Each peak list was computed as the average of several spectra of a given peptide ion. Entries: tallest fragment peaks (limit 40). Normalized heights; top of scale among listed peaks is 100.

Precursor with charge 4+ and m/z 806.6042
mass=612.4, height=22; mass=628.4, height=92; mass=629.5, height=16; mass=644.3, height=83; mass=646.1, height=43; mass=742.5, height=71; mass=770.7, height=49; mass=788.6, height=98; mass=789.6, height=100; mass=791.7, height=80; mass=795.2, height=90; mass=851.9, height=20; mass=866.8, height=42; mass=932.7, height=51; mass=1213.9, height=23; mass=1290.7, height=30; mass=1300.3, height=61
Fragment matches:
612.4,b3
742.5,y6
1290.7,b9
Possible sequences:
#1 [iTRAQ8plex]-SGYTADEDFENADAVFDC[Carbamidomethyl]IGDPPEER (prob. 0.60)

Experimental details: The analysed material came from Arabidopsis thaliana. The spectra were recorded with CID fragmentation. Fragment tolerance: 0.5 m/z.